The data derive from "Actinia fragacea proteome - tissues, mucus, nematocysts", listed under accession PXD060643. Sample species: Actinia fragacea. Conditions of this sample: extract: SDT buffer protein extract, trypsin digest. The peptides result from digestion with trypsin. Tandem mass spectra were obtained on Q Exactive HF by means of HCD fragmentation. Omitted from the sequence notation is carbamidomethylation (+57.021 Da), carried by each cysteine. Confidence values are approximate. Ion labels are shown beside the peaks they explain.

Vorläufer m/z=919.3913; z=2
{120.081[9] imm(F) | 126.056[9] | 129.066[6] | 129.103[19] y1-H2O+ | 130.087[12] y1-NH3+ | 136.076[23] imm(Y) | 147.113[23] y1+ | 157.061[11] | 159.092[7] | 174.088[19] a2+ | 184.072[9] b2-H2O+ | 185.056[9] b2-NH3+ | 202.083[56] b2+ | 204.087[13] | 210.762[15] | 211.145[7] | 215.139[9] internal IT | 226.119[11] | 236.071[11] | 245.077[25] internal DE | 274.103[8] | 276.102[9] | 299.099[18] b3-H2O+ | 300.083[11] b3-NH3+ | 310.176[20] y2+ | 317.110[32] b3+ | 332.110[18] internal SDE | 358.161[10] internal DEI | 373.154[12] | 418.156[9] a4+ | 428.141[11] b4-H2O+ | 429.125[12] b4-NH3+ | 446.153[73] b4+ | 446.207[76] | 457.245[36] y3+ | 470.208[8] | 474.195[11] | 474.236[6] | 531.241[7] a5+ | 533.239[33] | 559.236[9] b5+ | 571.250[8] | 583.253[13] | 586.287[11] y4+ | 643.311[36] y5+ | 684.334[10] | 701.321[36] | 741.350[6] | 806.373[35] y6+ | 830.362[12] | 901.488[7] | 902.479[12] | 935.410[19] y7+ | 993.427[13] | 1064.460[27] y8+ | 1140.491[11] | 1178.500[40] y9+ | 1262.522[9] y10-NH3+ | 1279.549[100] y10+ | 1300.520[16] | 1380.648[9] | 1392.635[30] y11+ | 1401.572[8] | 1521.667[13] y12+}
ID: NSDEITNEEYGEFYK
Confidence: confident, 99%
Modified residues: none
Formula: C80H112N18O32
Theoretical neutral mass: 1836.7690 Da
Mass error: -0.5 ppm
Share of listed intensity explained: 66%
Backbone bonds with an ion: 13 of 14
Protein: Heat shock protein HSP 90-alpha-like (LOC116301725, A0A6P8IJR4)
Location: 294-308
Neutral mass: 1836.768 Da
Another precursor seems to contribute: DGTYTCFYEPQDEGR, charge 2, m/z 919.37; its peaks: b3+ 274.103, y6+ 701.321, y7+ 830.362, y8+ 993.427, y9+ 1140.491, y10+ 1300.520, y11+ 1401.572